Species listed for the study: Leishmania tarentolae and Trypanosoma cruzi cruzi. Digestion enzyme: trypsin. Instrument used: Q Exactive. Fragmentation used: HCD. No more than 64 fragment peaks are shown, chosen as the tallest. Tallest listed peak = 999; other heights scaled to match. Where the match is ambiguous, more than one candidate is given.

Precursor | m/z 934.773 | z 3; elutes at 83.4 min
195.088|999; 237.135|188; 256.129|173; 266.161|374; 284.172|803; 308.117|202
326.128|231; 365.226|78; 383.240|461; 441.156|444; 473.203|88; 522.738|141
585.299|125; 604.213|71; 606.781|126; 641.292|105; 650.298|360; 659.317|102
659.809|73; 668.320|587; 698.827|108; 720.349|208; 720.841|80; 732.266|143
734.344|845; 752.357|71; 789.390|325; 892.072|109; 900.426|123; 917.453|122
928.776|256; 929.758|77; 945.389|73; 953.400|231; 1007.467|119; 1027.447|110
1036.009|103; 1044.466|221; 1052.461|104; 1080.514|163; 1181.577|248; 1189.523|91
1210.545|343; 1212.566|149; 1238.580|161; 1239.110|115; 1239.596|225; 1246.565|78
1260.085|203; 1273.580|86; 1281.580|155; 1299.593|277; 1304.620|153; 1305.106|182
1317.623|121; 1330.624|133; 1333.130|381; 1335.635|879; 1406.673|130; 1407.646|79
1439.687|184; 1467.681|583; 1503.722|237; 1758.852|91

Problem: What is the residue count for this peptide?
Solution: Number of residues: 26.

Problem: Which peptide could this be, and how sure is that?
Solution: HGMDYQGRVPASPAPGTYQGFSDVHK [0.99]

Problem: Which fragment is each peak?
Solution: 195.088 -> b2 | 237.135 -> int(VH) | 256.129 -> int(PAS) | 266.161 -> y2-H2O | 284.172 -> y2 | 308.117 -> b3-H2O | 326.128 -> b3 | 383.240 -> y3 | 441.156 -> b4 | 473.203 -> b8 2+ | 522.738 -> b9 2+ | 585.299 -> y5 | 604.213 -> b5 | 606.781 -> b11 2+ | 641.292 -> b12-H2O 2+ | 650.298 -> b12 2+ | 659.317 -> y12-H2O 2+ | 659.809 -> y12-NH3 2+ | 668.320 -> y12 2+ | 698.827 -> b13 2+ | 734.344 -> b14 2+ | 752.357 -> y14 2+ | 789.390 -> y7 | 900.426 -> y8-NH3 | 917.453 -> y8 | 928.776 -> parent-H2O 3+ | 945.389 -> b8 | 1007.467 -> b19 2+ | 1027.447 -> b9-NH3 | 1044.466 -> b9 | 1080.514 -> y9 | 1210.545 -> b23 2+ | 1212.566 -> b11 | 1238.580 -> y11 | 1239.110 -> y23 2+ | 1260.085 -> b24 2+ | 1281.580 -> b12-H2O | 1299.593 -> b12 | 1304.620 -> y24 2+ | 1317.623 -> y12-H2O | 1333.130 -> y25 2+ | 1335.635 -> y12 | 1406.673 -> y13 | 1439.687 -> a14 | 1467.681 -> b14 | 1503.722 -> y14 | 1758.852 -> y17

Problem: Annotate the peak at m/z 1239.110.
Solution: m/z 1239.110 represents y23 2+, namely the last 23 residues (DYQGRVPASPAPGTYQGFSDVHK), charge 2+.

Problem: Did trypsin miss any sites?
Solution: 1 (after R8).

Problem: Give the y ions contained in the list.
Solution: y2, y3, y5, y7, y8, y9, y11, y12, y13, y14, y17, y23, y24 and y25.